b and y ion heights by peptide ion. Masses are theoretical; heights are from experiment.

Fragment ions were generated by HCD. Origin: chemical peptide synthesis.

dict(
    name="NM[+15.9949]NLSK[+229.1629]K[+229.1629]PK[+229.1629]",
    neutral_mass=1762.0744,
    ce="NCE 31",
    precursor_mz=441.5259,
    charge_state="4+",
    peak_list=[(237.1679,0.05,"y2^2"),(262.0856,0.12,"b2"),(376.1285,0.02,"b3"),(376.2757,0.11,"y1"),(396.6196,0.10,"y4^3"),(415.7968,0.13,"y3^2"),(425.6303,0.62,"y5^3"),(463.3250,0.48,"y6^3"),(473.3285,0.46,"y2"),(489.2126,0.01,"b4"),(501.3393,1.00,"y7^3"),(550.3511,0.08,"y8^3"),(637.9418,0.01,"y5^2")]
)

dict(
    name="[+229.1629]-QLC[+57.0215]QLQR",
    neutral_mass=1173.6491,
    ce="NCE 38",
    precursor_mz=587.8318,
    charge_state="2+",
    peak_list=[(175.1190,1.00,"y1"),(303.1775,0.09,"y2"),(358.2288,0.62,"b1"),(416.2616,0.07,"y3"),(471.3128,0.50,"b2"),(544.3202,0.09,"y4"),(631.3435,0.46,"b3"),(704.3508,0.21,"y5"),(759.4021,0.73,"b4"),(817.4349,0.39,"y6"),(872.4861,0.34,"b5"),(1000.5447,0.28,"b6")]
)

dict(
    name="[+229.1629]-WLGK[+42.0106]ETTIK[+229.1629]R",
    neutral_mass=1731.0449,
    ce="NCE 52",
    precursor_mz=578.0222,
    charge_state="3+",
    peak_list=[(175.1190,1.00,"y1"),(266.6920,0.03,"y2^2"),(373.7579,0.03,"y4^2"),(416.2495,0.66,"b1"),(424.2818,0.04,"y5^2"),(529.3336,0.25,"b2"),(532.3768,0.04,"y2"),(586.3550,0.20,"b3"),(602.3666,0.05,"y8^2"),(645.4609,0.03,"y3"),(658.9086,0.02,"y9^2"),(746.5086,0.03,"y4"),(756.4606,0.13,"b4"),(847.5563,0.04,"y5"),(885.5032,0.07,"b5"),(976.5989,0.03,"y6"),(986.5508,0.02,"b6"),(1203.7258,0.03,"y8")]
)

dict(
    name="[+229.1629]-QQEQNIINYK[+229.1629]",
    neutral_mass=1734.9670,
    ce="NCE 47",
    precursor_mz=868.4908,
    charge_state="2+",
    peak_list=[(358.2288,1.00,"b1"),(376.2757,0.37,"y1"),(486.2874,0.53,"b2"),(539.3391,0.19,"y2"),(615.3300,0.37,"b3"),(653.3820,0.16,"y3"),(743.3885,0.28,"b4"),(766.4661,0.07,"y4"),(857.4315,0.50,"b5"),(970.5155,0.04,"b6")]
)

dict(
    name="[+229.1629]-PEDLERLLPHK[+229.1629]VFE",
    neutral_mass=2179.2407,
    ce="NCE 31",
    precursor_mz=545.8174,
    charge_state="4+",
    peak_list=[(148.0604,0.12,"y1"),(295.1288,0.18,"y2"),(394.1973,0.07,"y3"),(456.2656,0.07,"b2"),(477.2715,0.75,"b10^3"),(485.2638,0.09,"b6^2"),(493.2870,0.11,"y6^2"),(537.3257,0.70,"y11^3"),(541.8058,0.49,"b7^2"),(571.2925,0.54,"b3"),(575.6681,0.06,"y12^3"),(596.3575,1.00,"b11^3"),(598.3478,0.76,"b8^2"),(606.3711,0.06,"y8^2"),(629.3803,0.54,"b12^3"),(646.8742,0.28,"b9^2"),(678.4031,0.09,"b13^3"),(751.4551,0.22,"y4"),(888.5141,0.05,"y5")]
)

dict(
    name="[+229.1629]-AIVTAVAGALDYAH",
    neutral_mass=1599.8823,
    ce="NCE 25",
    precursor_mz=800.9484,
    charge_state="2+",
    peak_list=[(156.0768,1.00,"y1"),(227.1139,0.39,"y2"),(301.2073,0.11,"b1"),(390.1772,0.28,"y3"),(414.2914,0.11,"b2"),(505.2041,0.13,"y4"),(513.3598,0.14,"b3"),(614.4075,0.08,"b4"),(618.2882,0.07,"y5"),(685.4446,0.13,"b5"),(746.3468,0.06,"y7"),(784.5130,0.29,"b6"),(817.3839,0.08,"y8"),(855.5501,0.24,"b7"),(912.5716,0.11,"b8"),(983.6087,0.18,"b9"),(1088.5371,0.05,"y11"),(1096.6927,0.10,"b10"),(1187.6055,0.05,"y12"),(1211.7197,0.23,"b11"),(1374.7831,0.14,"b12"),(1445.8202,0.26,"b13")]
)

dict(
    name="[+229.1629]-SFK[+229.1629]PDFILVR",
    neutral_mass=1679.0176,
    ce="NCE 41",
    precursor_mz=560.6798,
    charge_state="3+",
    peak_list=[(175.1190,0.58,"y1"),(274.1874,0.04,"y2"),(317.2022,0.12,"b1"),(387.2714,0.05,"y3"),(411.2679,0.14,"b3^2"),(464.2707,0.07,"b2"),(500.3555,0.04,"y4"),(517.3077,1.00,"b5^2"),(590.8420,0.44,"b6^2"),(608.8844,0.03,"y8^2"),(647.4239,0.50,"y5"),(682.4186,0.05,"y9^2"),(703.9260,0.07,"b8^2"),(753.4603,0.06,"b9^2"),(762.4509,0.34,"y6"),(821.5286,0.01,"b3"),(859.5036,0.20,"y7"),(1033.6083,0.01,"b5"),(1180.6766,0.01,"b6"),(1293.7607,0.03,"b7")]
)

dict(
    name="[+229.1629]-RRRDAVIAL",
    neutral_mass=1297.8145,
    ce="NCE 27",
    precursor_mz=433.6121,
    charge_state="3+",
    peak_list=[(132.1019,0.38,"y1"),(203.1390,0.22,"y2"),(271.6898,0.01,"b2^2"),(316.2231,0.03,"y3"),(349.7404,0.16,"b3^2"),(407.2539,0.10,"b4^2"),(442.7724,0.05,"b5^2"),(457.2825,0.02,"y8^2"),(492.3066,0.23,"b6^2"),(542.3724,0.02,"b2"),(548.8487,0.54,"b7^2"),(584.3672,1.00,"b8^2")]
)

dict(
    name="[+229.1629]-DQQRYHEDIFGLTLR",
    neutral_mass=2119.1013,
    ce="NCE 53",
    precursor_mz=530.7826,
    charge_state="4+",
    peak_list=[(175.1190,0.93,"y1"),(288.2030,0.19,"y2"),(345.1971,0.78,"b1"),(353.1841,0.05,"b6^3"),(379.2113,1.00,"b4^2"),(389.2507,0.34,"y3"),(396.1983,0.08,"b7^3"),(434.5406,0.03,"b8^3"),(460.7430,0.19,"b5^2"),(473.2557,0.29,"b2"),(502.3347,0.12,"y4"),(507.2720,0.07,"y12^3"),(521.2581,0.03,"b10^3"),(529.2725,0.25,"b6^2"),(559.3562,0.51,"y5"),(593.7938,0.10,"b7^2"),(601.3143,0.17,"b3"),(651.3073,0.20,"b8^2"),(706.4246,0.15,"y6"),(920.4788,0.02,"b5")]
)

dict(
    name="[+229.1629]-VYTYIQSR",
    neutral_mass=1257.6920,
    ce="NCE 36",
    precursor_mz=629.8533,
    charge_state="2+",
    peak_list=[(175.1190,0.35,"y1"),(262.1510,0.08,"y2"),(329.2386,0.34,"b1"),(390.2096,0.11,"y3"),(492.3019,0.18,"b2"),(503.2936,0.09,"y4"),(593.3496,0.57,"b3"),(666.3569,0.15,"y5"),(756.4130,0.96,"b4"),(767.4046,0.22,"y6"),(869.4970,0.46,"b5"),(930.4680,1.00,"y7"),(997.5556,0.17,"b6"),(1084.5876,0.20,"b7")]
)

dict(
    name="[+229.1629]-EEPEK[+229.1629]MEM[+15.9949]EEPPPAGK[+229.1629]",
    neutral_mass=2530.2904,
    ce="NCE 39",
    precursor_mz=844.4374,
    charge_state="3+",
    peak_list=[(301.1972,0.27,"y4^2"),(349.7236,0.67,"y5^2"),(359.2128,0.25,"b1"),(376.2757,0.18,"y1"),(398.2499,0.27,"y6^2"),(433.2972,0.30,"y2"),(488.2554,0.39,"b2"),(504.3343,0.19,"y3"),(536.3080,0.12,"b5^2"),(585.3082,0.02,"b3"),(601.3871,0.77,"y4"),(601.8282,0.11,"b6^2"),(666.3495,0.20,"b7^2"),(698.4398,0.94,"y5"),(714.3508,0.12,"b4"),(739.8672,0.06,"b8^2"),(795.4926,1.00,"y6"),(804.3885,0.10,"b9^2"),(868.9098,0.10,"b10^2"),(917.4362,0.05,"b11^2"),(924.5352,0.04,"y7"),(1053.5778,0.02,"y8"),(1071.6086,0.04,"b5"),(1331.6918,0.02,"b7")]
)

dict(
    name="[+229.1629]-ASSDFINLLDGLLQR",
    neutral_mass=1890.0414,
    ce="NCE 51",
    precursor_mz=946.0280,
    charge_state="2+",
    peak_list=[(175.1190,0.31,"y1"),(301.2073,0.21,"b1"),(303.1775,0.07,"y2"),(388.2393,0.11,"b2"),(416.2616,0.03,"y3"),(475.2714,0.07,"b3"),(529.3456,0.01,"y4"),(586.3671,0.25,"y5"),(590.2983,1.00,"b4"),(737.3668,0.38,"b5"),(850.4508,0.09,"b6"),(964.4937,0.11,"b7")]
)

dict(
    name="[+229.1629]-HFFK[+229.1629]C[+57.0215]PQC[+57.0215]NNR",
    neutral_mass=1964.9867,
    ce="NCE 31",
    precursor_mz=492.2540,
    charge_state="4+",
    peak_list=[(175.1190,0.21,"y1"),(184.1182,0.07,"b1^2"),(257.6524,0.12,"b2^2"),(282.1214,0.02,"y4^2"),(289.1619,0.06,"y2"),(331.1866,0.10,"b3^2"),(340.2128,0.54,"b4^3"),(346.1507,0.01,"y5^2"),(367.2291,0.54,"b1"),(393.5563,0.53,"b5^3"),(394.6770,0.26,"y6^2"),(403.2048,0.22,"y3"),(425.9073,0.02,"b6^3"),(468.5935,0.15,"b7^3"),(474.6924,0.03,"y7^2"),(509.8156,0.95,"b4^2"),(514.2975,0.45,"b2"),(563.2355,1.00,"y4"),(589.8309,0.79,"b5^2"),(638.3572,0.03,"b6^2"),(653.3213,0.19,"y8^2"),(661.3660,0.06,"b3"),(691.2940,0.23,"y5"),(702.3865,0.09,"b7^2"),(726.8555,0.07,"y9^2"),(788.3468,0.66,"y6"),(948.3774,0.08,"y7")]
)